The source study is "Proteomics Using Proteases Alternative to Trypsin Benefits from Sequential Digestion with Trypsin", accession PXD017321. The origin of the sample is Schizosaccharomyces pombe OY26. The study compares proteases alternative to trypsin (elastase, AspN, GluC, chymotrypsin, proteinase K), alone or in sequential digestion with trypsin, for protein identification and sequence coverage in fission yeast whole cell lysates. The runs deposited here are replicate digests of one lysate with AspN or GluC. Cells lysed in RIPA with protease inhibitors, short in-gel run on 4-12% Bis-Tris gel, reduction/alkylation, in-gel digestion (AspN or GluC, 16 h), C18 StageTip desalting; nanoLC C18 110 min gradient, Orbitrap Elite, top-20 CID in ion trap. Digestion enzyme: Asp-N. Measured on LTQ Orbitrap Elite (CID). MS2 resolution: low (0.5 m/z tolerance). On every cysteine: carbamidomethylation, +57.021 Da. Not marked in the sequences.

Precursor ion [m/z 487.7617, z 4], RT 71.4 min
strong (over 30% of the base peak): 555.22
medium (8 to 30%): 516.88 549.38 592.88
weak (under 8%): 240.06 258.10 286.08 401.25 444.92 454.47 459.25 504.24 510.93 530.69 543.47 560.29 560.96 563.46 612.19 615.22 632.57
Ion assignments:
401.25: b4
454.47: y7(2+)
516.88: y13(3+)
549.38: y14-H2O(3+) or y14-NH3(3+)
555.22: y14(3+)
560.29: y9(2+)
592.88: y15(3+)
632.57: y11(2+)
Call: DGIDQRGSLVSQEKLRF, 99%
Formula: C83H138N26O28 | Calculated monoisotopic mass: 1947.0174 Da | Error: +0.2 ppm | Matched intensity: 83% | Source protein: Alanine--tRNA ligase (ala1, O13914) | Location: 622-638 | Neutral mass: 1947.018 Da